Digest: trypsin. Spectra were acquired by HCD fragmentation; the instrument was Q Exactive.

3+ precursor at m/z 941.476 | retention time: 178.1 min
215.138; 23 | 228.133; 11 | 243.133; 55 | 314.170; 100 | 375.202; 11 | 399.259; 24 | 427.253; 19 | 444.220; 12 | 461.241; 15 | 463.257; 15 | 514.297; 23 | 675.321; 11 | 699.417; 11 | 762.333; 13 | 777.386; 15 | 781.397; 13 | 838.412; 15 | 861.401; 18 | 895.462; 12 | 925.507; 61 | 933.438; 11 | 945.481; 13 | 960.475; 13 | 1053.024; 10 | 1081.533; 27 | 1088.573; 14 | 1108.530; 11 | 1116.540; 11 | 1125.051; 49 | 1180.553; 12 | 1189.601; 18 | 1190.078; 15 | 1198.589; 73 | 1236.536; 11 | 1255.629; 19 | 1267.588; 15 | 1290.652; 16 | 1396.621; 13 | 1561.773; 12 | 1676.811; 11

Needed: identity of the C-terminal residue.
Arginine, written R.

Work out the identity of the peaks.
y4 514.297 | y6 +GK 699.417 | y8 +PE 925.507 | y8^2 463.257 | y9 +Y 1088.573 | y14 1561.773 | y14^2 781.397 | y15^2 +N 838.412 | y17^2 +TL 945.481 | y19^2 +SQ 1053.024 | y20^2 +G 1081.533 | y21^2 +S 1125.051 | y22^2 +F 1198.589 | y24^2 +AI 1290.652 | b2 +IE 243.133 | b3 +A 314.170 | b4 +I 427.253 | y21-NH3^2 1116.540 | y22-NH3^2 1190.078 | a2 215.138 | a4 399.259 | internal EAIF 461.241

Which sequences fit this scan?
1. IEAIFSGSQTLNGSDLTYPEGKPELR: 99%
Probable second peptide in the scan: NLFLESGYVVSGSSPDGR, charge 2, m/z 942.46; its peaks: b2 228.133 | b3 375.202 | y4 444.220 | y8 762.333 | y9 861.401 | y10 960.475 | y12 1180.553 | y13 1267.588 | y14 1396.621